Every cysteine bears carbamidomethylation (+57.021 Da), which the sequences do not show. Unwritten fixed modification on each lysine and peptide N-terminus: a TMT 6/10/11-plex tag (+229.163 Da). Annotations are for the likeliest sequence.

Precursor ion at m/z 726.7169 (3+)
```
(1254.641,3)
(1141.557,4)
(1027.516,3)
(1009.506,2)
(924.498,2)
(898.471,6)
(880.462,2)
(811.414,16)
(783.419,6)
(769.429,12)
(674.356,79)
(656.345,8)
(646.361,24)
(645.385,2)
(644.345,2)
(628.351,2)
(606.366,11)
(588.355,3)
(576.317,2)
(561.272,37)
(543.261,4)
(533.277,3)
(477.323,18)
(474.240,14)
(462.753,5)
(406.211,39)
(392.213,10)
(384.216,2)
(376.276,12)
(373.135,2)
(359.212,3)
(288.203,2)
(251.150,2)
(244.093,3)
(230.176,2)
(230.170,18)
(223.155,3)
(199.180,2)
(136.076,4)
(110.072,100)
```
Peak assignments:
Imm-H: 110.072
Imm-Y: 136.076
int(IH-CO): 223.155
intact tag: 230.170
int(NE): 244.093
int(IH): 251.150
b1: 359.212
int(NEE): 373.135
y1: 376.276
b5^2: 406.211
b6^2: 462.753
b2: 474.240
y2: 477.323
a3: 533.277
b3-H2O: 543.261
b3: 561.272
b8^2: 576.317
y3-H2O: 588.355
y3: 606.366
a4: 646.361
b4-H2O: 656.345
b4: 674.356
y4: 769.429
a5: 783.419
b5: 811.414
y5-H2O: 880.462
y5: 898.471
b6: 924.498
y6-H2O: 1009.506
y6: 1027.516
y7: 1141.557
y8: 1254.641
Candidates, best first:
#1 EDSIHILNEEYETK - 99%
Modified residues: only the fixed ones
Molecular formula: C90[13C]8H154N20[15N]2O33
Mass error: +1.4 ppm
Matched intensity: 95%
Bond coverage: 13 of 13
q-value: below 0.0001
Source protein: Golgin subfamily A member 4 (GOLGA4, Q13439)
Protein positions: 935-948
Protein's organism: Homo sapiens
Measured neutral mass: 2177.129 Da
Residues whose order the peaks leave open: none

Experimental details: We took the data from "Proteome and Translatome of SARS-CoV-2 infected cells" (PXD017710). Origin (species): Homo sapiens. Recorded for this sample: run type: fraction series; material: cells; fraction: 3. Cleavage enzyme: trypsin. Fragmentation was carried out by HCD, with Q Exactive HF as the instrument.